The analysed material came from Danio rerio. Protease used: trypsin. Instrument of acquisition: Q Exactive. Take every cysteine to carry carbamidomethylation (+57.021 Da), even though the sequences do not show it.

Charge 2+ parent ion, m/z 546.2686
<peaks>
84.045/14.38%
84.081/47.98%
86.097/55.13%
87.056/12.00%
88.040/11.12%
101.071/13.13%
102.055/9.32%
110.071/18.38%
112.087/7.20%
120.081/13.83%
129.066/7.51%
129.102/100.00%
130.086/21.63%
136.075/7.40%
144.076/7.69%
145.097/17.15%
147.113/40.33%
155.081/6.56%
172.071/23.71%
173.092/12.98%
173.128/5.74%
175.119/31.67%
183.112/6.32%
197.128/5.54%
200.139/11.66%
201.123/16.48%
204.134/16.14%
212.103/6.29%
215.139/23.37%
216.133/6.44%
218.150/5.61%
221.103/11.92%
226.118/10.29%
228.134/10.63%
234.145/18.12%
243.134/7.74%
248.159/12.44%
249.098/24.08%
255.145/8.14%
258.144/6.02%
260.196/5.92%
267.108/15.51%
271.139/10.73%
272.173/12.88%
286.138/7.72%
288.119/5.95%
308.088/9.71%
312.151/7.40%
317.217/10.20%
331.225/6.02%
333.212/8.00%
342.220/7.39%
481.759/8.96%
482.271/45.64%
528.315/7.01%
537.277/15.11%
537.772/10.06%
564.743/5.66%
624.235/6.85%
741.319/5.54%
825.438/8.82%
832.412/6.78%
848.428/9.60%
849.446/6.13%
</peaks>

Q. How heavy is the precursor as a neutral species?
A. The calculation (m/z − 1.00728) × 2 returns 1090.523 Da.

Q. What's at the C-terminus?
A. The residue is lysine (K).

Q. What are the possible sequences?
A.
- EHYETVVSK | strong, 90%

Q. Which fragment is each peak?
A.
147.11  y1
234.15  y2
333.21  y3
825.44  y7
267.11  b2
129.10  y1-H2O
130.09  y1-NH3
216.13  y2-H2O
249.10  b2-H2O
741.32  b6-H2O
102.06  a1
84.05  immonium E-H2O
84.08  immonium K-NH3
110.07  immonium H
136.08  immonium Y

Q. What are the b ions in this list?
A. b2.